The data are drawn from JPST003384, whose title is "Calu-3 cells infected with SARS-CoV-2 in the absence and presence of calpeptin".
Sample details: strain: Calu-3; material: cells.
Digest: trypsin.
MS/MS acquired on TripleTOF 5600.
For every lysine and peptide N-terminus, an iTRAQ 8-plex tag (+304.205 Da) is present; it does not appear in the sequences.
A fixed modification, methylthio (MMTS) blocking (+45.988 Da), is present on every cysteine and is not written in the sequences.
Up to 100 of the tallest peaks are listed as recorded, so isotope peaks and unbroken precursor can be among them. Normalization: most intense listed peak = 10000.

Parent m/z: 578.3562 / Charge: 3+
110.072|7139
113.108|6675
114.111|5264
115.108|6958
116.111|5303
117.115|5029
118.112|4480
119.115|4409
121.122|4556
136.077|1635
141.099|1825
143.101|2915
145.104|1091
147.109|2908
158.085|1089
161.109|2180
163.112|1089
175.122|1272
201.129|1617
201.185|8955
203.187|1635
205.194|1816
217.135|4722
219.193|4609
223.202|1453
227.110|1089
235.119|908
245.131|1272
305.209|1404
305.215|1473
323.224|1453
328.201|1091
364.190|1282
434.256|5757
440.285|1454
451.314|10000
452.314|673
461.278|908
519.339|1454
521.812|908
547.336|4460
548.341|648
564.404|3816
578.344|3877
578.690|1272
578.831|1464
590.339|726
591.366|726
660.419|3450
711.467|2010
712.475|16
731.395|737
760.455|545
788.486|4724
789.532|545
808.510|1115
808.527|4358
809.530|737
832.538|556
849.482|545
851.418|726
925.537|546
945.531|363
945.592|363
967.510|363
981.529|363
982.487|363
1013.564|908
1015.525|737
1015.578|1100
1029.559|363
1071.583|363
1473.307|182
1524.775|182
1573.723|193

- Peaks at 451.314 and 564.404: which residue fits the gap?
  It works out to 113.090, which fits leucine or isoleucine (L/I) (residue mass 113.084).

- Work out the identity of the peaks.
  {"451.31": "y1+ +K", "564.40": "y2+ +L", "711.47": "y3+ +F", "808.53": "y4+ +P", "945.59": "y5+ +H", "434.26": "b1+ +E", "547.34": "b2+ +L", "660.42": "b3+ +L", "788.49": "b4+ +Q", "925.54": "b5+ +H", "519.34": "a2+", "235.12": "internal HP", "110.07": "imm H", "305.22": "cleaved tag", "113.11": "reporter ion", "114.11": "reporter ion", "115.11": "reporter ion", "116.11": "reporter ion", "117.12": "reporter ion", "118.11": "reporter ion", "119.12": "reporter ion", "121.12": "reporter ion", "452.31": "y1+ 13C", "548.34": "b2+ 13C", "712.48": "y3+ 13C", "809.53": "y4+ 13C"}

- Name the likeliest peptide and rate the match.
  - ELLQHPFLK - very strong, 99%

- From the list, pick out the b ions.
  b1, b2, b3, b4 and b5.

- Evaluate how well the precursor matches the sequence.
  With a calculated m/z of 578.3572, the error comes to -1.7 ppm.

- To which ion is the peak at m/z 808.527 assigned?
  mz=808.527; ion=y4+; description=the last 4 residues (PFLK), charge 1+

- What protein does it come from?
  Serine/threonine-protein kinase PAK 2 (PAK2, Q13177), residues 493 to 501; number of other genes with the same peptide: 1.